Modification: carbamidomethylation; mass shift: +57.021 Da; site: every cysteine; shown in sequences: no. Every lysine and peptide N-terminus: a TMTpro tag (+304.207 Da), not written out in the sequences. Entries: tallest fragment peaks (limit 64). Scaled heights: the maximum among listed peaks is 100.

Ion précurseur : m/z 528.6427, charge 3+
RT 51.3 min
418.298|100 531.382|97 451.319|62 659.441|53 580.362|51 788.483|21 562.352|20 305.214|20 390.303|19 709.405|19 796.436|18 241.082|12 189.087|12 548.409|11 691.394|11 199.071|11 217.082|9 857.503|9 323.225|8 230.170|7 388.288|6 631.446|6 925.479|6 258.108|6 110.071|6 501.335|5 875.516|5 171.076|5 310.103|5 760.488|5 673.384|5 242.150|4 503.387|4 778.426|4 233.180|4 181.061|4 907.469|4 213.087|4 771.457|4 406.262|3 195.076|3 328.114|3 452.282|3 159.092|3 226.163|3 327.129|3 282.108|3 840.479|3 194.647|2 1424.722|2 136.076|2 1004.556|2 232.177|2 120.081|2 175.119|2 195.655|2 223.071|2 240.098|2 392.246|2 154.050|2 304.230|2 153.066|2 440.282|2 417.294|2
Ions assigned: y(1) at 451.319, y(1)²⁺ at 226.163, y(2) at 580.362, y(3) at 709.405, y(4) at 796.436, y(5) at 925.479, b(1) at 418.298, b(2) at 531.382, b(3) at 659.441, b(4) at 788.483, b(5) at 875.516, b(6) at 1004.556, y(2)-H2O at 562.352, y(3)-H2O at 691.394, y(4)-H2O at 778.426, y(5)-H2O at 907.469, b(4)-NH3 at 771.457, b(5)-H2O at 857.503, a(1) at 390.303, a(2) at 503.387, a(3) at 631.446, a(4) at 760.488, int. ES-CO at 189.087, int. ES-H2O at 199.071, int. ES at 217.082, int. QE-H2O at 240.098, int. LQ at 242.150, int. QE at 258.108, cleaved tag at 305.214
Putative IDs:
#1 ILQESEEK (confidence 99%)
Modifications: only the fixed ones | Molecular formula: C57[13C]14H120N12[15N]4O23 | Theoretical neutral mass: 1582.9063 Da | Cleavages seen: 7 of 7 | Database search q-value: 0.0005 | Organism: Rattus norvegicus | Residues the ladder does not order: none

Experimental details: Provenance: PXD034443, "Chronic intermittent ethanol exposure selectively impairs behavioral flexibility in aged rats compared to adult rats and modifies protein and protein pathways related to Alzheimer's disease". Species: Rattus norvegicus. Experimental condition: material: hippocampus; time: aged (70 weeks old at start); tmt mix: ethanol gavage and water gavage rats; fraction: 23. Enzymatic digestion was performed using trypsin. Run on Q Exactive HF.